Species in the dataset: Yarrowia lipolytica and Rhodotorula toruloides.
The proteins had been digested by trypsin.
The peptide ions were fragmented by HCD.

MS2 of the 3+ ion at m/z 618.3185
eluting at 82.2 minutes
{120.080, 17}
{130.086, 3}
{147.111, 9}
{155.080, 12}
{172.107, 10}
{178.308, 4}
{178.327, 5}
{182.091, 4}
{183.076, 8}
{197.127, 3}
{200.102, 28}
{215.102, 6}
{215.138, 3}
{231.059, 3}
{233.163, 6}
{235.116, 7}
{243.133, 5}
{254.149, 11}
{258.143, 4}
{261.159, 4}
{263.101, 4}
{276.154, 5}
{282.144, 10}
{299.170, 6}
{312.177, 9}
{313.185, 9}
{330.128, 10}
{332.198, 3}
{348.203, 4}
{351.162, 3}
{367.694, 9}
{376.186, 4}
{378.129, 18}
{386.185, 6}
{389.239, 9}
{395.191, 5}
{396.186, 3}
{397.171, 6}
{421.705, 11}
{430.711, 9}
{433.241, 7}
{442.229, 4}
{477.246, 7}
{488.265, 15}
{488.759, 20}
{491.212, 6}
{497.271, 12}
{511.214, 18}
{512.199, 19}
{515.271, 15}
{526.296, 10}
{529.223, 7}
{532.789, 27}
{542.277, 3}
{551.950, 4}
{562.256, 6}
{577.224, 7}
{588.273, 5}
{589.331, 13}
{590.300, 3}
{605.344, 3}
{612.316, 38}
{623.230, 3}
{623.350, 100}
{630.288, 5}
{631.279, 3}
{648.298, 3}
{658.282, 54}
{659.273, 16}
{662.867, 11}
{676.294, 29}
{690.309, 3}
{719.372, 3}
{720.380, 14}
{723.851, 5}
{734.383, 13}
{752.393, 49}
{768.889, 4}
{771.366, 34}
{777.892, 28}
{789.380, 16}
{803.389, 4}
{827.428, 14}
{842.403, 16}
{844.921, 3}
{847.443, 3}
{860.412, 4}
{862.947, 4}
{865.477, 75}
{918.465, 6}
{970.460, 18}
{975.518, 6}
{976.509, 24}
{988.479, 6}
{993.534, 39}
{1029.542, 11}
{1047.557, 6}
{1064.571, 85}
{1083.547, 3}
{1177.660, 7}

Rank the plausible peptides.
QAVDDFIAQLEPHLEK
Est. probability: 0.99

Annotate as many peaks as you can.
| m/z | ion |
|---|---|
| 120.080 | immonium F |
| 130.086 | y1-NH3 |
| 147.111 | y1 |
| 172.107 | a2 |
| 182.091 | b2-H2O |
| 183.076 | b2-NH3 |
| 200.102 | b2 |
| 215.102 | internal VD |
| 215.138 | internal LE-CO |
| 231.059 | internal DD |
| 233.163 | internal FI-CO |
| 243.133 | internal LE |
| 258.143 | y2-H2O |
| 261.159 | internal FI |
| 263.101 | internal DF |
| 276.154 | y2 |
| 282.144 | b3-NH3 |
| 299.170 | b3 |
| 312.177 | y5++ |
| 313.185 | internal IAQ |
| 330.128 | internal VDD |
| 332.198 | internal FIA |
| 348.203 | internal PHL |
| 367.694 | y6-H2O++ |
| 376.186 | internal DFI |
| 378.129 | internal DDF |
| 389.239 | y3 |
| 396.186 | b4-H2O |
| 397.171 | b4-NH3 |
| 433.241 | y7++ |
| 442.229 | internal AQLE |
| 477.246 | internal LEPH |
| 488.265 | y8-H2O++ |
| 488.759 | y8-NH3++ |
| 491.212 | internal DDFI |
| 497.271 | y8++ |
| 511.214 | b5-H2O |
| 512.199 | b5-NH3 |
| 526.296 | y4 |
| 529.223 | b5 |
| 532.789 | y9++ |
| 551.950 | y14+++ |
| 589.331 | y10++ |
| 605.344 | y5-H2O |
| 612.316 | precursor-H2O+++ |
| 623.350 | y5 |
| 648.298 | a6 |
| 658.282 | b6-H2O |
| 659.273 | b6-NH3 |
| 662.867 | y11++ |
| 676.294 | b6 |
| 720.380 | y12++ |
| 723.851 | b13-H2O++ |
| 734.383 | y6-H2O |
| 752.393 | y6 |
| 768.889 | y13-H2O++ |
| 771.366 | b7-H2O |
| 777.892 | y13++ |
| 789.380 | b7 |
| 827.428 | y14++ |
| 842.403 | b8-H2O |
| 844.921 | b15-H2O++ |
| 860.412 | b8 |
| 862.947 | y15++ |
| 865.477 | y7 |
| 970.460 | b9-H2O |
| 975.518 | y8-H2O |
| 976.509 | y8-NH3 |
| 988.479 | b9 |
| 993.534 | y8 |
| 1047.557 | y9-NH3 |
| 1064.571 | y9 |
| 1083.547 | b10-H2O |
| 1177.660 | y10 |